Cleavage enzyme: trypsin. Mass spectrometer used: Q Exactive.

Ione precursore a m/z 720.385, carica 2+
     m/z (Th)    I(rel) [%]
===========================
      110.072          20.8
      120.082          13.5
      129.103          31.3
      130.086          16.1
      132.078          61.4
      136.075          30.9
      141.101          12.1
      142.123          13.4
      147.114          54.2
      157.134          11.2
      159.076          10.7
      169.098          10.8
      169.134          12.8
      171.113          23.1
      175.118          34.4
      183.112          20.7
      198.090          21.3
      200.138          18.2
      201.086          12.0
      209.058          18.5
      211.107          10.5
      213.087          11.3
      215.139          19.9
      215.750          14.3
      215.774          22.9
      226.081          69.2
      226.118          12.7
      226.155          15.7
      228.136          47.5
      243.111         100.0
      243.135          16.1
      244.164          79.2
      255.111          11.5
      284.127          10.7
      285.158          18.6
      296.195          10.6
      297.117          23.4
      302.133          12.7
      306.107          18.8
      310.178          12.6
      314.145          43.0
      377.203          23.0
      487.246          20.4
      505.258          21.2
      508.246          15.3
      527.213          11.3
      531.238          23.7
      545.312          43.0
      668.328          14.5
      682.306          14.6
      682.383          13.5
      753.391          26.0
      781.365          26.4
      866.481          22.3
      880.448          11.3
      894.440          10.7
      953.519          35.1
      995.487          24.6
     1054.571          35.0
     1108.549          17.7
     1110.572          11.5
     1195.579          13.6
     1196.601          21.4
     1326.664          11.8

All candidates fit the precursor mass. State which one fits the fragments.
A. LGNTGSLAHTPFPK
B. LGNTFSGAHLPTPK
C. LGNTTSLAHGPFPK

LGNTTSLAHGPFPK, choice C.

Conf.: firm
Annotation:
244.164  y2
147.114  y1
545.312  y5
953.519  y9
1054.571  y10
129.103  y1-H2O
753.391  y7
171.113  b2
377.203  y7 2+
866.481  y8
1196.601  b12
110.072  imm H
487.246  b5
285.158  b3
130.086  y1-NH3
226.155  y2-H2O
120.082  imm F
1326.664  y13